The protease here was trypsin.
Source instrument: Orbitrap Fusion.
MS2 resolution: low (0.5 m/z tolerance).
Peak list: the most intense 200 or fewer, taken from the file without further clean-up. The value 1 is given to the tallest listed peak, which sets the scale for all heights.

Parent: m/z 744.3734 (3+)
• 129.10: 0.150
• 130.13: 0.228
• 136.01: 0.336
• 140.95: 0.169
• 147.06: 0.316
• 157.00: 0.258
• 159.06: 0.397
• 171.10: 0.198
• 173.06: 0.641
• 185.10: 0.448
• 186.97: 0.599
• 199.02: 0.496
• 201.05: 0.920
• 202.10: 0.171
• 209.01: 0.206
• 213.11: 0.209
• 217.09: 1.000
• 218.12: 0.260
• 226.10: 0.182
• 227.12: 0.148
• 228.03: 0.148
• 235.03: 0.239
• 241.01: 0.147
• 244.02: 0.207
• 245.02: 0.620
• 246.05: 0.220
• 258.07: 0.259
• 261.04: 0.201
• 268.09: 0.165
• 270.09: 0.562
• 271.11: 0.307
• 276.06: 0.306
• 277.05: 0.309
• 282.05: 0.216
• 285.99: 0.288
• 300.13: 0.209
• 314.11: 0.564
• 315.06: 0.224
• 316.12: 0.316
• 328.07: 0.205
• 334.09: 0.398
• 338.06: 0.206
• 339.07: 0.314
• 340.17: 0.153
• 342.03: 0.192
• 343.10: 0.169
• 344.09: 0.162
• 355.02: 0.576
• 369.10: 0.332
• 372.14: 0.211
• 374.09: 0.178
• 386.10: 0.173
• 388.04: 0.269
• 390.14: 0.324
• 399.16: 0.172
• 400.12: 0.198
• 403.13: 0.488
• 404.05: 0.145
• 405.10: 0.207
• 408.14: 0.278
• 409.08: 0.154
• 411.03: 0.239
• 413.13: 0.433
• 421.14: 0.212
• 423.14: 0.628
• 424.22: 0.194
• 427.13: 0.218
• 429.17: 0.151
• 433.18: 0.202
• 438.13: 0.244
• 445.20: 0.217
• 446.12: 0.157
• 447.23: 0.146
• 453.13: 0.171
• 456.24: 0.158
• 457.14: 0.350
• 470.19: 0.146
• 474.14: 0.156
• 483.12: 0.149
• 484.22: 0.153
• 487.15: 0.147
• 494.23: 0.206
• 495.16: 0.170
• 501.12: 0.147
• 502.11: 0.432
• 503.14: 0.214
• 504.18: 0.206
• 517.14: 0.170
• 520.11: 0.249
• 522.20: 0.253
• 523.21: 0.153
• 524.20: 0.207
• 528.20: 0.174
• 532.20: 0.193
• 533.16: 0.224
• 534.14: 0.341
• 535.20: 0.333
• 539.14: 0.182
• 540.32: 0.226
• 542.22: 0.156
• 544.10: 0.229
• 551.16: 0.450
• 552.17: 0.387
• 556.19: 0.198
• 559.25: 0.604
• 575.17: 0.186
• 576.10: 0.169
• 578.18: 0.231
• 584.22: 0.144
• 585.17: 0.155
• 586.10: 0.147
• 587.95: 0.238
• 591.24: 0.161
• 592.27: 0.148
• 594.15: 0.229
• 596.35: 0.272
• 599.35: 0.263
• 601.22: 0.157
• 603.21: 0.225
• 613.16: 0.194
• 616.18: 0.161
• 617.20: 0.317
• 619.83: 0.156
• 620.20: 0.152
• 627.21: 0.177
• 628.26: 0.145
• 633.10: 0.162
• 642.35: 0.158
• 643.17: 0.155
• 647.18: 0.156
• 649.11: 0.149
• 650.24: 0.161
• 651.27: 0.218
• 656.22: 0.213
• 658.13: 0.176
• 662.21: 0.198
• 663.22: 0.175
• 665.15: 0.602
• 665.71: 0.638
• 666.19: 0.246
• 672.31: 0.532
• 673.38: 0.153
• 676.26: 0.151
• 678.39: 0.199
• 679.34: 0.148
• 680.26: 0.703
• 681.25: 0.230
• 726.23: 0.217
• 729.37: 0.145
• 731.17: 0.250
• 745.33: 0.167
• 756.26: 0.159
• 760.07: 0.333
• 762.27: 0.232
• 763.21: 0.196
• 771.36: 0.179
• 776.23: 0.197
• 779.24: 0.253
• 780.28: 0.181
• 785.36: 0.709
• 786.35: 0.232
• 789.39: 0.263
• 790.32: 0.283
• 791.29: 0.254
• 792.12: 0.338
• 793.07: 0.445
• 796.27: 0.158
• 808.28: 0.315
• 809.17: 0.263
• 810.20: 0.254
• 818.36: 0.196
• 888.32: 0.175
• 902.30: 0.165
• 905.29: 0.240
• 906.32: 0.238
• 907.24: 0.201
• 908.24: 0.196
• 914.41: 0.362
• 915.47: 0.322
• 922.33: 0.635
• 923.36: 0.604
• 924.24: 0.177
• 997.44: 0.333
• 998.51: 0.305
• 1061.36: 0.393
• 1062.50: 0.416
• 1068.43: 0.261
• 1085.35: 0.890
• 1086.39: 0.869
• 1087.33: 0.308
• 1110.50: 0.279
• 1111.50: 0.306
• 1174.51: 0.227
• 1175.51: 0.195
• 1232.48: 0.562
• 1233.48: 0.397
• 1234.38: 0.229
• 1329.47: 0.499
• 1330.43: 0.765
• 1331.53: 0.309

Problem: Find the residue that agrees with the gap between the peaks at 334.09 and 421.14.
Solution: It works out to 87.05, which fits serine (S) (residue mass 87.03).

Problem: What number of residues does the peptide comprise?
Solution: 19 residues in total.

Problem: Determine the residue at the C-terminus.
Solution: The residue is lysine (K).

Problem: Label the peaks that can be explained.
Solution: 147.06 -> y1 +K; 276.06 -> y2 +E; 423.14 -> y3 +F; 551.16 -> y4 +Q; 680.26 -> y5 +E; 808.28 -> y6 +Q; 922.33 -> y7 +N; 1085.35 -> y8 +Y; 1232.48 -> y9 +F; 617.20 -> y9^2; 1329.47 -> y10 +P; 665.71 -> y10^2; 186.97 -> b2 +GE; 334.09 -> b3 +F; 421.14 -> b4 +S; 520.11 -> b5 +V; 789.39 -> b8 +VIG; 258.07 -> y2-H2O; 533.16 -> y4-H2O; 662.21 -> y5-H2O; 790.32 -> y6-H2O; 502.11 -> b5-H2O; 601.22 -> b6-H2O; 771.36 -> b8-H2O; 159.06 -> a2; 136.01 -> Y immonium; 424.22 -> y3 M+1; 681.25 -> y5 M+1; 1233.48 -> y9 M+1

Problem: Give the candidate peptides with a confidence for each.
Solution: GEFSVVIGLPFYNQEQFEK 99%

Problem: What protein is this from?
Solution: Uncharacterized protein (Tery_4593, Q10W05), residues 128 to 146.

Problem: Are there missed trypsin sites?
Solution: Missed sites: 0.